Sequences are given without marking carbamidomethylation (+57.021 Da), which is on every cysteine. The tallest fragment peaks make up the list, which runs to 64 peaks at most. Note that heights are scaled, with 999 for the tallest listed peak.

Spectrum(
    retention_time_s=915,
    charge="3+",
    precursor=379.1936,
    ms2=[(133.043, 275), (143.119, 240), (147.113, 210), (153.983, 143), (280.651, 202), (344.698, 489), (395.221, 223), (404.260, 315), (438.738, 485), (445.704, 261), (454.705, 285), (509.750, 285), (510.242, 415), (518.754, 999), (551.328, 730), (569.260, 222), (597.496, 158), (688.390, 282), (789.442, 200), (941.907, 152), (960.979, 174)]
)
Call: VCSTHFTRK (0.99)
PTMs: only the fixed ones
Monoisotopic mass: 1134.5604 Da
Precursor error: -1.3 ppm
Share of listed intensity explained: 73%
Bond coverage: 7 of 8
Source protein: Zinc finger protein 420-like isoform X1 (LOC113491860, A0A7E5V999)
Position in protein: 920-928
Precursor neutral mass: 1134.559 Da
Stretches of unproven order: T7-R8
Ions assigned: 147.113 = y_1, 404.260 = y_3, 551.328 = y_4, 688.390 = y_5, 344.698 = y_5^2, 789.442 = y_6, 395.221 = y_6^2, 438.738 = y_7^2, 518.754 = y_8^2, 509.750 = y_8-18^2, 510.242 = y_8-17^2, 133.043 = imm. C(cam)

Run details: The biological source of the sample is Trichoplusia ni. Sample conditions: strain: High Five cells; material: purified recombinant human UBR4/KCMF1/CALM1 complex with copurified insect proteins; extract: HisTrap affinity and size-exclusion purification. The proteins had been digested by trypsin. Which instrument and fragmentation? Orbitrap Exploris 480 and HCD.